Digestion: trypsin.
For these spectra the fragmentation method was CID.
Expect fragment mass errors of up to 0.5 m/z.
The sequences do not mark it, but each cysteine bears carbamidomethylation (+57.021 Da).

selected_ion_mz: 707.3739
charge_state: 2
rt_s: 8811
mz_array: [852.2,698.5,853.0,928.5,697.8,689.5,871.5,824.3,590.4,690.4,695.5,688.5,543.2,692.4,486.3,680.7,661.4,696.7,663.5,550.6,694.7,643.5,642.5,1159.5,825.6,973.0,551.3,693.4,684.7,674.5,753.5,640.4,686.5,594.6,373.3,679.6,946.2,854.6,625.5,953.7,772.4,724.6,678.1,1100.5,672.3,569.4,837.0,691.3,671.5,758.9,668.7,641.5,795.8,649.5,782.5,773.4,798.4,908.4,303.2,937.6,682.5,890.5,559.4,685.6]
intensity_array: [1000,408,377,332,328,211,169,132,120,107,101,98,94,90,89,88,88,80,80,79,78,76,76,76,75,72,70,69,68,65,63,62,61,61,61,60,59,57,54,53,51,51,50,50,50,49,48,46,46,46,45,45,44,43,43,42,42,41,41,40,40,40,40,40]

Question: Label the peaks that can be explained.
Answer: y(5) at 590.4; y(6) at 661.4; y(8) at 871.5; y(9) at 928.5; b(3) at 373.3; b(4) at 486.3; b(5) at 543.2; b(6) at 640.4; b(7) at 753.5; b(8) at 824.3; parent-H2O²⁺ at 698.5

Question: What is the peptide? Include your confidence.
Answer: [Gln->pyro-Glu]-QNFLGPLADLQSK
Confidence: 95%

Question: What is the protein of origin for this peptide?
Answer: Endophilin-A2 (A0A8W8ICQ7), residues 137 to 149 (not unique: other genes encoding it, 1).